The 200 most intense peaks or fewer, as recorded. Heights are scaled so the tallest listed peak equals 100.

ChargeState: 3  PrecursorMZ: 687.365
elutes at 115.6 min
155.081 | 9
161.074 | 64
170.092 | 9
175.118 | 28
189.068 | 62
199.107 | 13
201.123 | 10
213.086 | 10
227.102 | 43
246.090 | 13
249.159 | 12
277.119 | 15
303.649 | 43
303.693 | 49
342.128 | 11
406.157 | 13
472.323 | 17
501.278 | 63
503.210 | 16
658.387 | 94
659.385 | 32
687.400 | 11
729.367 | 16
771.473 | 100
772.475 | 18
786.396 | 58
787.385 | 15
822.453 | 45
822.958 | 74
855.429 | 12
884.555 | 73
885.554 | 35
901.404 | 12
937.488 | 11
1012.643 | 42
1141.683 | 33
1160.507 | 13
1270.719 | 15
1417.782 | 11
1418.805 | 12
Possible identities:
1) GMLDPEFEEKIIGEALIR | very high, 99%
Calculated mass: 2059.0660 Da | Share of listed intensity explained: 69% | Bond coverage: 11 of 17 | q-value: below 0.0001 | Protein: Translation initiation factor IF-2 (infB, Q8DVP9) | Residues: 813-830 | Organism: Streptococcus mutans | Residues the ladder does not order: G1-M2, L3-D4, P5-E6, G13-E14, A15-I17
Assignments: a2+ (161.07) | y1+ (175.12) | b2+ (189.07) | internal-PE-CO (199.11) | internal-DP (213.09) | internal-PE (227.10) | internal-DPE (342.13) | internal-EFE (406.16) | y4+ (472.32) | internal-PEFE (503.21) | y6+ (658.39) | y6+ M+1 (659.39) | y7+ (771.47) | y7+ M+1 (772.48) | y14++ (822.45) | y14++ M+1 (822.96) | y8+ (884.56) | y8+ M+1 (885.55) | y9+ (1012.64) | y10+ (1141.68) | y11+ (1270.72) | y12+ (1417.78)

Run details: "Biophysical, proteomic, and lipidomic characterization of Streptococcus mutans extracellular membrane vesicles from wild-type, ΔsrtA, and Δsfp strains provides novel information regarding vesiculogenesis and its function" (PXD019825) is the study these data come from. Sampled organism(s): Streptococcus mutans serotype C. Recorded for this sample: material: cytoplasmic membrane; medium: Terleckyj defined medium; genotype: wild type. Digested with trypsin. Measurements were performed with Q Exactive HF as the instrument.